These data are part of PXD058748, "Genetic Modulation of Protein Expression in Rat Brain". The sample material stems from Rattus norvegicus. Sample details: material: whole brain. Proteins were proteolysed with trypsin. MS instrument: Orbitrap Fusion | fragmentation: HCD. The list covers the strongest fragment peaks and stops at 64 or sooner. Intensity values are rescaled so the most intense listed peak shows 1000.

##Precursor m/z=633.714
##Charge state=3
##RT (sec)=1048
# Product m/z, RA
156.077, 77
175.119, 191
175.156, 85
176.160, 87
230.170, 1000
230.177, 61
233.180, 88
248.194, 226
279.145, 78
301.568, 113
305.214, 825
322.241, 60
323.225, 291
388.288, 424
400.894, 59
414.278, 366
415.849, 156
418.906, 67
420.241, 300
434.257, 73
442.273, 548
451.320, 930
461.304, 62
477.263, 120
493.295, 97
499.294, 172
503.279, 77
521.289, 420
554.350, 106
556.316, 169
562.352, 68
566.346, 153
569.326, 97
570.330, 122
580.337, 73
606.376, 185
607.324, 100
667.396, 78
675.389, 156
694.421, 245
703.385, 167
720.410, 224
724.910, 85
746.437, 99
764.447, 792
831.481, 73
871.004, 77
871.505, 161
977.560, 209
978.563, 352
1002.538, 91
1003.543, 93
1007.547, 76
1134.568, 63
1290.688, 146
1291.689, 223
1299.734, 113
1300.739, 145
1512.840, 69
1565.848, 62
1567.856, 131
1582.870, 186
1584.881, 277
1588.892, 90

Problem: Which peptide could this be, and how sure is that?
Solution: [TMTpro]-HGGFK[TMTpro]PTDK[TMTpro] (almost certain)

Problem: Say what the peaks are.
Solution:
* 305.214 = cleaved tag
* 414.278 = a1
* 442.273 = b1
* 451.320 = y1
* 499.294 = b2
* 556.316 = b3
* 566.346 = y2
* 667.396 = y3
* 675.389 = a4
* 694.421 = int GGFK[TMTpro]
* 703.385 = b4
* 724.910 = b8^2
* 746.437 = y4-18
* 764.447 = y4

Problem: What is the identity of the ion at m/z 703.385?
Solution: At m/z 703.385 the ion is b4, which denotes the first 4 residues (HGGF), charge 1+.

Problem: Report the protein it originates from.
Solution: Creatine kinase M-type (Ckm, A6J8N1), residues 97 to 105.